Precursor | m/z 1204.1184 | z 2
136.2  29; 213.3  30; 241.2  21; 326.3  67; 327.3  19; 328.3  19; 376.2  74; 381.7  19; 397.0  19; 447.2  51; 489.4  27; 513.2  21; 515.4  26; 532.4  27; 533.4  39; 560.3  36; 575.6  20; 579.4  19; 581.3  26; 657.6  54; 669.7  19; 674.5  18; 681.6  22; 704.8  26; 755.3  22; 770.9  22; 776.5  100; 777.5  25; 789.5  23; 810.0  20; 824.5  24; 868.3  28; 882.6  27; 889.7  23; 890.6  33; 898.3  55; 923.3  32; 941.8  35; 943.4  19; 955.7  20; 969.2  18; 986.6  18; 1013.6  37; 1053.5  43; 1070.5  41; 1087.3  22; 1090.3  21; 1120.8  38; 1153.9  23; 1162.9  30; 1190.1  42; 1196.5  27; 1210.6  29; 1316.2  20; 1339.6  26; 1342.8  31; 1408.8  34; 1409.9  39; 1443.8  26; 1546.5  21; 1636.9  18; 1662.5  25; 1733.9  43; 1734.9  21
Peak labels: y(6) = 776.5; y(7) +L = 889.7; y(10) +GTY = 1210.6; y(12) +PT = 1408.8; y(14) +NN = 1636.9; y(15) +P = 1733.9; b(2) +IV = 213.3; b(3) +Y = 376.2; b(4) +L = 489.4; b(5) +A = 560.3; b(6) +N = 674.5; y(4)-NH3 = 515.4; y(14)-H2O 2+ = 810.0; a(5) or y(4) = 532.4; immonium Y = 136.2; y(6) isotope = 777.5; y(15) isotope = 1734.9
Best match: IVYLANPNNPTGTYLPFEEVR (0.99)
Mods: none
Formula: C111H167N27O33
Intensity explained: 30%
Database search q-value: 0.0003
Protein match: Histidinol-phosphate aminotransferase (hisC, A0AAX3WN90)
Protein positions: 158-178
Observed mass: 2406.222 Da
Stretches of unproven order: I1-V2, P10-T11, G12-Y14, P16-R21

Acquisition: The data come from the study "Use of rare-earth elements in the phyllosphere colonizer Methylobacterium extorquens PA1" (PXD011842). Source organism: Methylorubrum extorquens PA1. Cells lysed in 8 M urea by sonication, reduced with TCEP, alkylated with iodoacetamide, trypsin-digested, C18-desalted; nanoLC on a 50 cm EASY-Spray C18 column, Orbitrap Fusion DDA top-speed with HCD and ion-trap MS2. The peptides result from digestion with trypsin. Mass spectrometer: Orbitrap Fusion. Fragmentation method: HCD. Fragment m/z values are accurate only to about 0.5.